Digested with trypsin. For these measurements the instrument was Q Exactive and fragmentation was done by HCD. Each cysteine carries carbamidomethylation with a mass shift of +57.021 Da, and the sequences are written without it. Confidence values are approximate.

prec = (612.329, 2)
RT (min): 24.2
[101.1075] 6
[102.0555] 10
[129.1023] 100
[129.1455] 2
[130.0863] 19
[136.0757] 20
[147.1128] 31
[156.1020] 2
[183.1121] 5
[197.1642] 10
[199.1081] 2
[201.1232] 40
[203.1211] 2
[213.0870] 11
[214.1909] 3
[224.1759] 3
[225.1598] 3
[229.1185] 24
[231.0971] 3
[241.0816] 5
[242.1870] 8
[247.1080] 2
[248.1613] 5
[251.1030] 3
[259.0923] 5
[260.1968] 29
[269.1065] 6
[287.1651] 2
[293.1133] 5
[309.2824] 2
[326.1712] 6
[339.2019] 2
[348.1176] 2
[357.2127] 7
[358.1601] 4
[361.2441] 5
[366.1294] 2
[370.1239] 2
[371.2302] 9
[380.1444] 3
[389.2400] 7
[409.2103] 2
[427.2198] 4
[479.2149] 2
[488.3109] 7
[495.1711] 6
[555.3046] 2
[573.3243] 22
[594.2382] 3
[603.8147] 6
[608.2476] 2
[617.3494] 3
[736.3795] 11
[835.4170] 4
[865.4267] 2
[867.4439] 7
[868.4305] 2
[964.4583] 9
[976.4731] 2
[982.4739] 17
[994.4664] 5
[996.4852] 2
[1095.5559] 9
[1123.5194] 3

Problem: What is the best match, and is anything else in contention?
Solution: KLDSYEVELK
Conf.: very strong

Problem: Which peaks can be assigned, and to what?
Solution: y1-H2O = 129.1023, y1 = 147.1128, y2 = 260.1968, immonium Y = 136.0757, y1-NH3 = 130.0863, y8 = 982.4739, immonium E = 102.0555, b8 = 964.4583, y9 = 1095.5559, y3-H2O = 371.2302, b2 = 242.1870, y7 = 867.4439, b3 = 357.2127, y3 = 389.2400, y4 = 488.3109, a1 = 101.1075, int(DSYE) = 495.1711, parent-NH3²⁺ = 603.8147, b4-NH3 = 427.2198, b7 = 835.4170, b2-NH3 = 225.1598, b2-H2O = 224.1759, y5 = 617.3494, int(SYE) = 380.1444, a2 = 214.1909, b7-H2O²⁺ = 409.2103, int(LDSY) = 479.2149, b3-H2O = 339.2019, int(DSY) = 366.1294, int(DSY-H2O) = 348.1176
Further peaks fit a co-eluting peptide: VEEEYPDLTK [z=2] - b2 = 229.1185, y2 = 248.1613, b3 = 358.1601, y3 = 361.2441, y5 = 573.3243, y7 = 865.4267, y8 = 994.4664, y9 = 1123.5194